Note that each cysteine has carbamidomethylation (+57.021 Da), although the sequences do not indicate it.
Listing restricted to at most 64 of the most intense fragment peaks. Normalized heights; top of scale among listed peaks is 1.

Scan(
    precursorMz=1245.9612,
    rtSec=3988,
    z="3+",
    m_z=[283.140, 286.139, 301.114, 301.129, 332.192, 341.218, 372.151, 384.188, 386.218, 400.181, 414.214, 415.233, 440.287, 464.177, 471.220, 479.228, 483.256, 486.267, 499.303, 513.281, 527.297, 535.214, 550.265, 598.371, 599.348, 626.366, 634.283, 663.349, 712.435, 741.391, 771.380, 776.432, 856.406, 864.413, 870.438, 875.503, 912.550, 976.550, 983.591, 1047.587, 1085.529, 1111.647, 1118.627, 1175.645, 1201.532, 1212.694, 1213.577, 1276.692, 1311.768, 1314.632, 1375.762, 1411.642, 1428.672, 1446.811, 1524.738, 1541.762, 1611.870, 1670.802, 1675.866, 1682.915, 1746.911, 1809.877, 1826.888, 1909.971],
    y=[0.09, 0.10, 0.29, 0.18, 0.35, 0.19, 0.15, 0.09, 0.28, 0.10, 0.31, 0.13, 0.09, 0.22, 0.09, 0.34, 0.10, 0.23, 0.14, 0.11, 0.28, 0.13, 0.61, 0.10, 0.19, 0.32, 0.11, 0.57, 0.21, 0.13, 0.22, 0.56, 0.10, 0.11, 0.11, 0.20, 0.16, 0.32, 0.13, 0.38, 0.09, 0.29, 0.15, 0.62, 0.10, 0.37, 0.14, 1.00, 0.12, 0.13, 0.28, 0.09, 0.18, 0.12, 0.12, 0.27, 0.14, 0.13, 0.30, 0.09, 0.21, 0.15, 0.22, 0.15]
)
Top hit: WGGIIVDENTGATNIEGVYAGGDAVTGAATVILAM(+15.99)GAGK - secure, 99%
Mods: oxidation on M35
Calculated mass: 3734.8462 Da
Precursor error: +4.2 ppm
Matched intensity: 86%
Backbone bonds with an ion: 27 of 38
Organism: Acetivibrio thermocellus
Observed mass: 3734.862 Da
Order taken from the database: W1-G3, N9-T10, G11-A12, G17-V18, G21-A24, G36-K39
Assignments: 286.139 = internal-EGV, 301.114 = internal-AGGD, 301.129 = b3, 332.192 = y4, 341.218 = internal-GGII, 386.218 = a4, 414.214 = b4, 415.233 = y5-CH4SO, 479.228 = y5, 486.267 = y6-CH4SO, 499.303 = a5, 527.297 = b5, 550.265 = y6, 598.371 = a6, 599.348 = y7-CH4SO, 626.366 = b6, 663.349 = y7, 712.435 = y8-CH4SO, 741.391 = b7, 776.432 = y8, 870.438 = b8, 875.503 = y9, 912.550 = y10-CH4SO, 976.550 = y10, 983.591 = y11-CH4SO, 1047.587 = y11, 1085.529 = b10, 1111.647 = y13-CH4SO, 1118.627 = y12, 1175.645 = y13, 1212.694 = y14-CH4SO, 1213.577 = b12, 1276.692 = y14, 1311.768 = y15-CH4SO, 1314.632 = b13, 1375.762 = y15, 1411.642 = b14-NH3, 1428.672 = b14, 1524.738 = b15-NH3, 1541.762 = b15, 1611.870 = y19-CH4SO, 1670.802 = b16, 1675.866 = y19, 1682.915 = y20-CH4SO, 1746.911 = y20, 1809.877 = b18-NH3, 1826.888 = b18, 1909.971 = y21

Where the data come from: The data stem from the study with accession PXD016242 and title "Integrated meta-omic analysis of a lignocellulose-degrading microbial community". Recorded for this sample: organism: SEM1b microbial consortium (Ruminiclostridium thermocellum, Coprothermobacter proteolyticus, Methanothermobacter thermautotrophicus and others); material: cells from culture; medium: spruce cellulose medium; time: 23 h. Enzyme: trypsin. Spectra from Q Exactive, fragmentation method HCD.